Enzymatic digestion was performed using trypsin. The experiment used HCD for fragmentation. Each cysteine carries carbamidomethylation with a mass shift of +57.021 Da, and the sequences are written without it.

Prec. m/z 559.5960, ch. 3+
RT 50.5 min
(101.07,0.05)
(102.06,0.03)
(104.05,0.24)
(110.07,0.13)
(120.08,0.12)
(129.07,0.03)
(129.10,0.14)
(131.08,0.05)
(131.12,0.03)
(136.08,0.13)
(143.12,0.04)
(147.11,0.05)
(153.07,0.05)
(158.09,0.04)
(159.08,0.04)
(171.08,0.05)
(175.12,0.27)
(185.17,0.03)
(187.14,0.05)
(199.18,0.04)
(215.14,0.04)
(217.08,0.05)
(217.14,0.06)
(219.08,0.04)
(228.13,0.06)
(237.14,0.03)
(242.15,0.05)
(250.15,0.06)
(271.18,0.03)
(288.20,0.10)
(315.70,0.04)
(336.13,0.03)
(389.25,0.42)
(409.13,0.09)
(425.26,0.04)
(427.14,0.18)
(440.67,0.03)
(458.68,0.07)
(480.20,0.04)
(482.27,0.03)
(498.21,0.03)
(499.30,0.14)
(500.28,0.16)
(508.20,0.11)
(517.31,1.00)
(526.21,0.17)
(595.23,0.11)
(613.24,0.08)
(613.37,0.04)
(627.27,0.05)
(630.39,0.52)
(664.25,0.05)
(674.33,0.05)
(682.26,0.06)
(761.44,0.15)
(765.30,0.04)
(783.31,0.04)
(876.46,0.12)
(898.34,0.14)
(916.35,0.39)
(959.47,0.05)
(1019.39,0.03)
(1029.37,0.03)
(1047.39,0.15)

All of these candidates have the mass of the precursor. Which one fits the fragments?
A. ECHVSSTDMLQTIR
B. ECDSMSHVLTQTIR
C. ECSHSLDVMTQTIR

A
How many b and y ions does each candidate match? 14 for A, 4 for B and 4 for C.

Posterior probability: 0.99
Explained peaks: Q immonium (101.07); a1+ (102.06); M immonium (104.05); H immonium (110.07); y1-NH3+ (158.09); y1+ (175.12); int(TI-CO) (187.14); int(TI) (215.14); int(TD) (217.08); int(HV) (237.14); int(LQ) (242.15); y4-H2O++ (250.15); y2-NH3+ (271.18); y2+ (288.20); y5++ (315.70); y3+ (389.25); b3-H2O+ (409.13); b3+ (427.14); b8++ (458.68); a4+ (498.21); y4-H2O+ (499.30); y4-NH3+ (500.28); b4-H2O+ (508.20); y4+ (517.31); b4+ (526.21); b5-H2O+ (595.23); b5+ (613.24); y5-NH3+ (613.37); y5+ (630.39); b6-H2O+ (682.26); y6+ (761.44); b7-H2O+ (783.31); y7+ (876.46); b8-H2O+ (898.34); b8+ (916.35); a9+ (1019.39); b9-H2O+ (1029.37); b9+ (1047.39)